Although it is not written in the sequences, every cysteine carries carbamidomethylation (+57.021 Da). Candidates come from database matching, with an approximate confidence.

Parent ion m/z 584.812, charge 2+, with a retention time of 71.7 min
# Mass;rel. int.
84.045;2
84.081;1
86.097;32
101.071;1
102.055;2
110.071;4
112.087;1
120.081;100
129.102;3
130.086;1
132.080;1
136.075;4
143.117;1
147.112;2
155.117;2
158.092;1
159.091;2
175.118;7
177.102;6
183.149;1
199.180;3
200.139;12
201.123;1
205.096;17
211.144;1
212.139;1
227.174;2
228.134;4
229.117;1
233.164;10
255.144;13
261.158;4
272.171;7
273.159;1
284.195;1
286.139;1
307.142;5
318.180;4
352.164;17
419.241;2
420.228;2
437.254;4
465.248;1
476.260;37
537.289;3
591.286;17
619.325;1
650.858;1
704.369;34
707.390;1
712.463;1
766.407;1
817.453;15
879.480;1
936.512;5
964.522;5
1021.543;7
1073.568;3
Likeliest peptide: FGFILDGFPR (high)
Formula: C58H81N13O13
Calculated monoisotopic mass: 1167.6077 Da
Source protein: Adenylate kinase active site lid domain-containing protein (PTTT1_LOCUS12853, A0A8J9T915)
Protein positions: 77-86
Neutral mass: 1167.609 Da
Order not fixed by the main ion series: none
Ion assignments: 86.097 imm(L/I) | 112.087 imm(R-NH3) | 120.081 imm(F) | 158.092 y(1)-NH3+ | 175.118 y(1)+ | 177.102 a(2)+ | 199.180 internal IL-CO | 201.123 internal LD-CO | 205.096 b(2)+ | 227.174 internal IL | 229.117 internal LD | 233.164 internal FI-CO | 255.144 y(2)-NH3+ | 261.158 internal FI | 272.171 y(2)+ | 286.139 internal LDG | 318.180 internal GFI | 352.164 b(3)+ | 419.241 y(3)+ | 437.254 a(4)+ | 465.248 b(4)+ | 476.260 y(4)+ | 591.286 y(5)+ | 704.369 y(6)+ | 817.453 y(7)+ | 964.522 y(8)+ | 1021.543 y(9)+

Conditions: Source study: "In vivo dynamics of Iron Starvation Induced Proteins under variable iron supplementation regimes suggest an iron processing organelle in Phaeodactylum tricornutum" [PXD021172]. Sample: Phaeodactylum tricornutum. Conditions of this sample: material: cells. Enzyme used for proteolysis: trypsin. The spectra were recorded on Q Exactive Plus.